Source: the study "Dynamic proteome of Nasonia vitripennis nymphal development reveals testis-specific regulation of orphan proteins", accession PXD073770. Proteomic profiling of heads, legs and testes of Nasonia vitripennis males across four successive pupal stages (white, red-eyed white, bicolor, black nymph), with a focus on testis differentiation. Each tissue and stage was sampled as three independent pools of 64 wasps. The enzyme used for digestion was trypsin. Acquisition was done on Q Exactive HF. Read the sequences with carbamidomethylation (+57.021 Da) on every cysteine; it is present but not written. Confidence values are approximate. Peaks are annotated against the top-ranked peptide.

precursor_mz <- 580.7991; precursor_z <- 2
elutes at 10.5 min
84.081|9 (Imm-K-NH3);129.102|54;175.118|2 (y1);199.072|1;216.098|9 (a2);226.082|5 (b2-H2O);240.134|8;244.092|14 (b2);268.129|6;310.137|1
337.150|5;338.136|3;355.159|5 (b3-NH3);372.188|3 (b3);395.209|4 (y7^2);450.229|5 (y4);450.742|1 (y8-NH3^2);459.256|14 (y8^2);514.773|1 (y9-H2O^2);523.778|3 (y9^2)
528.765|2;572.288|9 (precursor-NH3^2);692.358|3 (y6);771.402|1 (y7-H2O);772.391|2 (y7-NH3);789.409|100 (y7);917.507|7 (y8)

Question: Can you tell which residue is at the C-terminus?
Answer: R (arginine).

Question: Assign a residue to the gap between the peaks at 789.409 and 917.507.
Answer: The interval measures 128.098 and matches lysine (K), residue mass 128.095.

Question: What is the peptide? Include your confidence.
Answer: NEKPLETSSR, 0.99

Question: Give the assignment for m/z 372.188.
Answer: The identity of the m/z 372.188 peak is b3: the first 3 residues (NEK), charge 1+.